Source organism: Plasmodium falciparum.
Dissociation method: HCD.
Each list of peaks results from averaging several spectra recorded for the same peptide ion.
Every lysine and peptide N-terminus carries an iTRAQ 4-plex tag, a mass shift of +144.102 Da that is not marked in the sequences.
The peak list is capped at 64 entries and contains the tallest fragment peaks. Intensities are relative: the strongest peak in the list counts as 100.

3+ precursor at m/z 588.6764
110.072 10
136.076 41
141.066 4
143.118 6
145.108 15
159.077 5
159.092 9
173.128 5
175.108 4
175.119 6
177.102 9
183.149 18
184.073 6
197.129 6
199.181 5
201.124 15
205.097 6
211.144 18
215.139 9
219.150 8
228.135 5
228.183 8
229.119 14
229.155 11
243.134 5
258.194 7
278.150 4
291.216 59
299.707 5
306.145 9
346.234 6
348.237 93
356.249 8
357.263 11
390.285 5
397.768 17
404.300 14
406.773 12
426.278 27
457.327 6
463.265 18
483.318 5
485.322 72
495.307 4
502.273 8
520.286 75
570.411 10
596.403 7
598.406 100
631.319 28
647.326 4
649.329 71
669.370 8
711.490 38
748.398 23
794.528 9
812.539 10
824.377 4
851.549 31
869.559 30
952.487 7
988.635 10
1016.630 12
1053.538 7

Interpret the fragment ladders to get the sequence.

From precursor m/z 588.6764 and charge 3+, the neutral mass comes to 1763.007 Da.

Starting from water plus a proton (19.018), the y series reads from the C-terminus:
y1 291.216: +272.198 = K(+144.10)
y2 348.237: +57.021 = G
y3 463.265: +115.028 = D
y4 520.286: +57.021 = G
y5 649.329: +129.043 = E
y6 748.398: +99.069 = V
y8 952.487: +204.089 = a gap that could be F + G
y9 1053.538: +101.051 = T
The gap from the last y ion to the whole peptide (MH+) is 710.48, which corresponds to a gap, left open

b series, reading in from the N-terminus, initial value a proton (1.007):
b1 258.194: +257.187 = L/I with the terminal +144.10
b2 357.263: +99.069 = V
b3 485.322: +128.059 = Q
b4 598.406: +113.084 = L/I
b5 711.490: +113.084 = L/I
b6 812.539: +101.049 = T
b7 869.559: +57.020 = G
b8 1016.630: +147.071 = F

For the matched peptide, LVQIITGFVEGDGK, the calculated mass is 1763.007 Da. The ladders do not distinguish L from I.

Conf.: almost certain
Fragment matches: 141.066 int TG-H2O, 145.108 whole tag, 159.077 int TG, 177.102 int GF-CO, 197.129 int IT-H2O, 201.124 int VE-CO, 205.097 int GF, 215.139 int IT, 228.135 int VQ, 229.119 int VE, 258.194 b(1)+, 291.216 y(1)+, 306.145 int TGF, 348.237 y(2)+, 357.263 b(2)+, 457.327 a(3)+, 463.265 y(3)+, 485.322 b(3)+, 502.273 y(4)-H2O+, 520.286 y(4)+, 570.411 a(4)+, 598.406 b(4)+, 631.319 y(5)-H2O+, 649.329 y(5)+, 711.490 b(5)+, 748.398 y(6)+, 794.528 b(6)-H2O+, 812.539 b(6)+, 851.549 b(7)-H2O+, 869.559 b(7)+, 952.487 y(8)+, 988.635 a(8)+, 1016.630 b(8)+, 1053.538 y(9)+